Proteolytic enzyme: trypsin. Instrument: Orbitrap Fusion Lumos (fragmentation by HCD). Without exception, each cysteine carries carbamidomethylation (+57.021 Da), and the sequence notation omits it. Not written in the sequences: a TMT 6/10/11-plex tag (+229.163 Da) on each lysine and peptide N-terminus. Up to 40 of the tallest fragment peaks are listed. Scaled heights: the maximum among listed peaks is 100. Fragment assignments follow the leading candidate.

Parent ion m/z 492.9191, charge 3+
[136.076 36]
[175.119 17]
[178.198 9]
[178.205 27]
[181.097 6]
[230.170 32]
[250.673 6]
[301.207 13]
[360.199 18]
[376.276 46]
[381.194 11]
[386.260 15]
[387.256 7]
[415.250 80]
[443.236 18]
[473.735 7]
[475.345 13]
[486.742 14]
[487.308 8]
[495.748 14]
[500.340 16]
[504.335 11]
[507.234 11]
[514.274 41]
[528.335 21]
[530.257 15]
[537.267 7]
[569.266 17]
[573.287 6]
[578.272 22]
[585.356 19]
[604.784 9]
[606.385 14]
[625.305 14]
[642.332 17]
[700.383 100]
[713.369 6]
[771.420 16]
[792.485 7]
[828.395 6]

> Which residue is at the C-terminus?
R, arginine.

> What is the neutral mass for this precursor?
That works out to 1475.735 Da: (m/z − 1.00728) × 3.

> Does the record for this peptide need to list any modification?
Yes; oxidation on M9.

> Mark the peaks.
175.119: y1 +R
360.199: y3 +GQ
507.234: y4 +M(+15.99)
578.272: y5 +A
301.207: b1 +A
415.250: b2 +N
528.335: b3 +I
585.356: b4 +G
700.383: b5 +D
771.420: b6 +A
443.236: y4-CH4SO
514.274: y5-CH4SO
642.332: y6-CH4SO
713.369: y7-CH4SO
828.395: y8-CH4SO
387.256: a2
500.340: a3
230.170: whole tag

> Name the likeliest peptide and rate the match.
{"ANIGDAQAM(+15.99)GQR": "99%"}

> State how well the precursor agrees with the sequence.
The computed m/z is 492.9191; the error is therefore +0.1 ppm.